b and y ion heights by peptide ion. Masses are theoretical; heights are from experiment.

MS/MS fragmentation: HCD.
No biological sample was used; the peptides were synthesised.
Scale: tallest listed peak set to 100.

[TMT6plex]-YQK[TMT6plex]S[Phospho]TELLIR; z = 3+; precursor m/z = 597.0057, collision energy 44
-----
175.119 100% <y1>
288.203 9% <y2>
393.234 23% <b1>
401.287 9% <y3>
439.779 10% <b3^2>
514.371 22% <y4>
521.292 15% <b2>
638.323 2% <b6^2>
643.414 4% <y5>
744.461 8% <y6>
1396.776 5% <y9>
-----

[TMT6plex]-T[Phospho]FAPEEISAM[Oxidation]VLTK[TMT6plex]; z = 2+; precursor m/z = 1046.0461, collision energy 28
-----
376.276 21% <y1>
411.184 41% <b1>
477.323 21% <y2>
558.253 16% <b2>
590.407 17% <y3>
629.290 100% <b3>
689.476 9% <y4>
731.905 4% <y11^2>
767.423 2% <y12^2>
836.511 3% <y5>
855.385 7% <b5>
907.548 6% <y6>
984.428 9% <b6>
994.580 15% <y7>
1097.512 12% <b7>
1107.665 8% <y8>
1184.544 3% <b8>
1236.707 5% <y9>
1255.581 3% <b9>
1462.802 52% <y11>
1501.685 3% <b11>
1533.840 11% <y12>
1614.769 3% <b12>
1680.908 15% <y13>
-----

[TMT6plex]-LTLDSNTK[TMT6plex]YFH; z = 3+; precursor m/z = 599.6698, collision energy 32
-----
156.077 100% <y1>
303.145 28% <y2>
343.254 5% <b1>
444.302 3% <b2>
462.761 3% <y5^2>
466.208 4% <y3>
519.782 2% <y6^2>
557.386 3% <b3>
563.298 11% <y7^2>
666.400 35% <b8^2>
672.413 19% <b4>
747.932 43% <b9^2>
759.445 5% <b5>
821.466 40% <b10^2>
823.466 4% <y4>
873.488 3% <b6>
-----

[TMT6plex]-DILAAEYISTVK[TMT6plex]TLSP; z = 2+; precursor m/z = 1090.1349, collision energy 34
-----
203.103 3% <y2>
345.197 100% <b1>
458.281 89% <b2>
571.365 97% <b3>
642.402 81% <b4>
713.440 52% <b5>
774.492 31% <y5>
842.482 66% <b6>
873.561 11% <y6>
882.021 65% <b12^2>
932.545 60% <b13^2>
974.608 10% <y7>
989.087 53% <b14^2>
1005.545 40% <b7>
1032.603 81% <b15^2>
1061.640 23% <y8>
1118.630 26% <b8>
1174.724 10% <y9>
1205.661 8% <b9>
1306.709 3% <b10>
1337.788 11% <y10>
1405.778 3% <b11>
1466.830 6% <y11>
1537.867 10% <y12>
1608.905 10% <y13>
1721.989 3% <y14>
1835.073 2% <y15>
-----

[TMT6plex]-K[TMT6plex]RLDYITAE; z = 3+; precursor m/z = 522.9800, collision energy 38
-----
148.060 59% <y1>
219.098 31% <y2>
320.145 2% <y3>
428.810 1% <b3^2>
486.324 100% <b4^2>
567.855 65% <b5^2>
624.397 41% <b6^2>
674.921 44% <b7^2>
710.440 17% <b8^2>
-----

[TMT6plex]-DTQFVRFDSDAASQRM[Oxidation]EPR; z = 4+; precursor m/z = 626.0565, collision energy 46
-----
175.119 41% <y1>
272.172 100% <y2>
345.197 15% <b1>
401.214 3% <y3>
446.245 10% <b2>
488.774 6% <b6^2>
574.303 27% <b3>
619.822 15% <b8^2>
651.992 2% <b15^3>
663.338 2% <b9^2>
704.351 3% <y5>
720.852 39% <b10^2>
721.372 43% <b4>
756.370 8% <b11^2>
791.889 4% <b12^2>
820.440 5% <b5>
835.405 2% <b13^2>
899.434 2% <b14^2>
-----

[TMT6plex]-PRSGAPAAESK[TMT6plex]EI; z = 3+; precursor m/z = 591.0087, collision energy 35
-----
132.102 8% <y1>
349.711 35% <b5^2>
398.237 46% <b6^2>
433.756 80% <b7^2>
469.274 74% <b8^2>
533.796 99% <b9^2>
537.306 18% <y8^2>
577.312 20% <b10^2>
618.402 32% <y3>
698.415 40% <b5>
705.434 100% <y4>
834.477 48% <y5>
866.505 25% <b7>
905.514 37% <y6>
937.542 18% <b8>
976.551 26% <y7>
-----